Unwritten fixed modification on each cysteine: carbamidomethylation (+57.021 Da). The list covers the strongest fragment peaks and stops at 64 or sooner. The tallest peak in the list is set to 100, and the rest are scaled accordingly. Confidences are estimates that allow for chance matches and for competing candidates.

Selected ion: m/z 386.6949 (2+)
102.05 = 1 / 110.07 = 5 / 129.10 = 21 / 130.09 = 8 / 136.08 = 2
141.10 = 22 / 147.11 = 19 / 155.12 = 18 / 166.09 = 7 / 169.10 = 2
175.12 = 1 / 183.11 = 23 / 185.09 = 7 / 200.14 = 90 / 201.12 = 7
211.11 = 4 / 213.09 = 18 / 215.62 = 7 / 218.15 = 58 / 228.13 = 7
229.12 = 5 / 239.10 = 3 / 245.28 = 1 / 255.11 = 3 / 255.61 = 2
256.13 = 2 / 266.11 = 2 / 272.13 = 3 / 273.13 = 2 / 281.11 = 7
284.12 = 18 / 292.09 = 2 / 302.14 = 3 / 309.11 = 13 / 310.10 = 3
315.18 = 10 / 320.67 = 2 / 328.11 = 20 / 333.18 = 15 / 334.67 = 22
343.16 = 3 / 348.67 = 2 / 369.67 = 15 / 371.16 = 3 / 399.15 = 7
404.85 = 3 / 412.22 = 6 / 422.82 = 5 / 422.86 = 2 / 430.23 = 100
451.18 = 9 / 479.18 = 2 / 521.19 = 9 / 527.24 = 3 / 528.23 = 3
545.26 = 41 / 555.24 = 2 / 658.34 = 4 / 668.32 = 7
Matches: {"NIDPDAK": "99%"}
Formula: C32H53N9O13 | Precursor error: -1.3 ppm | Share of listed intensity explained: 69% | Bond coverage: 6 of 6 | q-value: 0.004 | Peptide ends: one end was not made by the enzyme
Peak identities:
y1 147.11
y2 218.15
y3 333.18
y4 430.23
y4^2 215.62
y5 545.26
y5^2 273.13
y6 658.34
b2 228.13
b3 343.16
b5 555.24
y1-H2O 129.10
y1-NH3 130.09
y2-NH3 201.12
y4-H2O 412.22
y5-H2O 527.24
y5-NH3 528.23
y6-H2O^2 320.67
b2-NH3 211.11
a2 200.14
internal-DP-CO 185.09
internal-DP 213.09
internal-ID 229.12
internal-PDA 284.12
internal-DPD 328.11
internal-DPDA 399.15

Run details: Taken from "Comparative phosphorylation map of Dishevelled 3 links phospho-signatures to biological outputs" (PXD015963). In terms of species, the sample is from Homo sapiens. Experimental condition: strain: HEK293T; material: cells, anti-FLAG immunoprecipitate (DVL3 gel band); genotype: FLAG-DVL3 overexpression; treatment: NEK2 co-expression; extract: TiO2 phosphopeptide enrichment. Protein digestion was performed with trypsin. Fragmentation: HCD; instrument: LTQ Orbitrap Elite.